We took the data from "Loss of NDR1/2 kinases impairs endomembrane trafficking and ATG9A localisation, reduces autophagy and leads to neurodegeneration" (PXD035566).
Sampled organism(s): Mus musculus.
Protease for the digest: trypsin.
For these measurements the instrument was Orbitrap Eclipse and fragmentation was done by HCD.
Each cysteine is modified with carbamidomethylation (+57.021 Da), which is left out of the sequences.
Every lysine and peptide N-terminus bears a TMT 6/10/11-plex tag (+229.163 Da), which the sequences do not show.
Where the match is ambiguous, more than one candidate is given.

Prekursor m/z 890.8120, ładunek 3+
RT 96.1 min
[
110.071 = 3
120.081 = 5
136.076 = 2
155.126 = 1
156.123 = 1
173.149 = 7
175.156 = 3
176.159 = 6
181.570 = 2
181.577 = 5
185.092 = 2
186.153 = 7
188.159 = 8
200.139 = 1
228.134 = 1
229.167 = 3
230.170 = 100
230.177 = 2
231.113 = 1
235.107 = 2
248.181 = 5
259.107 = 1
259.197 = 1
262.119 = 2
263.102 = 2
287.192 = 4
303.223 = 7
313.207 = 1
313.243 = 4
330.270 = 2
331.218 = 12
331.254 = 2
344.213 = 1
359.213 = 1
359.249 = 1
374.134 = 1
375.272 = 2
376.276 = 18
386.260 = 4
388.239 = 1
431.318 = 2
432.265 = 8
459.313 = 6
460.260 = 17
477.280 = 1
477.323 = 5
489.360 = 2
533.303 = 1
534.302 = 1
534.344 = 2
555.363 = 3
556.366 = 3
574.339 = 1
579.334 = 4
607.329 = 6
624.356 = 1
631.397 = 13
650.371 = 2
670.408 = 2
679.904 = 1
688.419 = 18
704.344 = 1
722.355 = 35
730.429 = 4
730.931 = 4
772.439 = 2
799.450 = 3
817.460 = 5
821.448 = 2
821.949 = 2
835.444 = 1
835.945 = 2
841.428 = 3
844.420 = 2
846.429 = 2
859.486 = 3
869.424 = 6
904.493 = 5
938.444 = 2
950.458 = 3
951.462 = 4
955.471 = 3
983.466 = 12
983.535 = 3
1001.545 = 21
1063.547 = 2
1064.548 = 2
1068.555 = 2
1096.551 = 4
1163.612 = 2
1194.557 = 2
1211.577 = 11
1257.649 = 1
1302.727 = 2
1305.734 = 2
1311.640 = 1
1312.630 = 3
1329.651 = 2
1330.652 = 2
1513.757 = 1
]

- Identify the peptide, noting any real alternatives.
  TEFDFNIDTKPSEGPGTK
Conf.: very high, 99%

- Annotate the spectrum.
  whole tag = 230.17 | b4 = 722.36 | y8 = 1001.55 | y1 = 376.28 | y5 = 688.42 | b2 = 460.26 | y4 = 631.40 | b6 = 983.47 | b1 = 331.22 | b8 = 1211.58 | a2 = 432.27 | a1 = 303.22 | b5 = 869.42 | b3 = 607.33 | y2-H2O = 459.31 | immonium F = 120.08 | y7 = 904.49 | y2 = 477.32 | y6 = 817.46 | a3 = 579.33 | b7 = 1096.55 | y10++ M+1 = 730.93 | y10++ = 730.43 | a6 = 955.47 | int TKP = 556.37 | y8-H2O = 983.54 | a5 = 841.43 | y6-H2O = 799.45 | b9 = 1312.63 | y3 = 534.34 | b10++ M+1 = 835.95 | int FN = 262.12 | y5-H2O = 670.41 | int FD = 263.10 | int PS = 185.09 | int FD-CO = 235.11 | a7 = 1068.56 | b8-NH3 = 1194.56 | y1-NH3 = 359.25 | b10++ = 835.44 | int NI = 228.13 | int NI-CO = 200.14 | y9++ = 679.90 | int DTK = 574.34 | b4-H2O = 704.34

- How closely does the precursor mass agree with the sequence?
  Error -0.6 ppm vs. calculated m/z 890.8125.

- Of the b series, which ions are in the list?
  b1, b2, b3, b4, b5, b6, b7, b8, b9 and b10.

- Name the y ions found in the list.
  y1, y2, y3, y4, y5, y6, y7, y8, y9 and y10.